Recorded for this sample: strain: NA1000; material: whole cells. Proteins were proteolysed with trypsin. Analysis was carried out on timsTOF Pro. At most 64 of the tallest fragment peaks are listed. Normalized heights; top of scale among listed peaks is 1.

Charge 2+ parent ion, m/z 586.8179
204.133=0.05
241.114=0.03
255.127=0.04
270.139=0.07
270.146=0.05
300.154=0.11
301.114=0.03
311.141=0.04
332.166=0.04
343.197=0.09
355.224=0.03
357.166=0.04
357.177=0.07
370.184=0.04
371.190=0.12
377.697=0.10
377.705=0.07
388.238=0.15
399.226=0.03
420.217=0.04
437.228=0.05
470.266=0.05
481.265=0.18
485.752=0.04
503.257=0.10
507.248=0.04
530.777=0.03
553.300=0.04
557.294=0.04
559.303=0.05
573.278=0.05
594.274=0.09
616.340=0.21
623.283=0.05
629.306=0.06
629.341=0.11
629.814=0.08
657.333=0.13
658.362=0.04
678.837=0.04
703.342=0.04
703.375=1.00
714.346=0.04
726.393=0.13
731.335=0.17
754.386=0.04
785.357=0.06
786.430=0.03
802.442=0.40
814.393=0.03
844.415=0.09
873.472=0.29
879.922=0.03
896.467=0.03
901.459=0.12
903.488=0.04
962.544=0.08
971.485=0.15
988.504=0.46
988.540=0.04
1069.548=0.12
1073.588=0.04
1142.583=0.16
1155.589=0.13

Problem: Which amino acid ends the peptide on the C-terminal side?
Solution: Arginine, i.e. R.

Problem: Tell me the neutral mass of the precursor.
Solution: Neutral mass: 1171.621 Da; formula: (m/z − 1.00728) × 2.

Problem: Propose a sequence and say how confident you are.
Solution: ALDAVSLDVNR
ID confidence: very high, 99%

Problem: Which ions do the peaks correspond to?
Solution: b3 (300.154) | a4 (343.197) | b4 (371.190) | int. LDAV (399.226) | b5 (470.266) | y9-H2O²⁺ (485.752) | y4 (503.257) | b6 (557.294) | y5 (616.340) | y6 (703.375) | y7 (802.442) | y8 (873.472) | y9-NH3 (971.485) | y9 (988.504)
Probably co-isolated: DKRGEAPFSVDANLLHSSSEGK (4+), giving y2 (204.133) | y6 (594.274) | b6 (657.333) | y7 (731.335) | b7 (754.386) | y8 (844.415) | b8 (901.459) | y11 (1142.583)